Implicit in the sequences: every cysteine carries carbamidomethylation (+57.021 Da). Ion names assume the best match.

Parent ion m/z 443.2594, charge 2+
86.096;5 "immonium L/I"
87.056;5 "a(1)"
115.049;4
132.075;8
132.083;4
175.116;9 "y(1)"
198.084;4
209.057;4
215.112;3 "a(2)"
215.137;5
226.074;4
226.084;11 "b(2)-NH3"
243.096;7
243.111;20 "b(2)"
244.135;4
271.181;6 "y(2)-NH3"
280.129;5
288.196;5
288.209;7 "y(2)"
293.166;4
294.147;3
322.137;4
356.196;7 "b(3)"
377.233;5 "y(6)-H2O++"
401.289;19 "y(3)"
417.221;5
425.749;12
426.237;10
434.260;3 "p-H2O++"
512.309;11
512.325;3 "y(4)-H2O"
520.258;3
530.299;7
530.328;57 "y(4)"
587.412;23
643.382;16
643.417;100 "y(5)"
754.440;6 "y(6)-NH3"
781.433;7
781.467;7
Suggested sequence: NQLELLR (very likely)
Molecular formula: C38H68N12O12 | Calculated monoisotopic mass: 884.5080 Da | Precursor error: -4.2 ppm | Backbone bonds with an ion: 5 of 6 | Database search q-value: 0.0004 | Measured neutral mass: 884.504 Da | Residues the ladder does not order: N1-Q2

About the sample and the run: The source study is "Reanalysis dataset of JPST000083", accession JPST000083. The sample under study is from Homo sapiens. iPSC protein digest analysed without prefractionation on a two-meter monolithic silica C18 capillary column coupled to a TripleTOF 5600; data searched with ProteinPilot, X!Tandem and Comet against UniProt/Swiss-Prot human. Experimental condition: strain: 414C2 induced pluripotent stem cell line; material: cells. Proteins were cut into peptides with trypsin. MS used: TripleTOF 5600.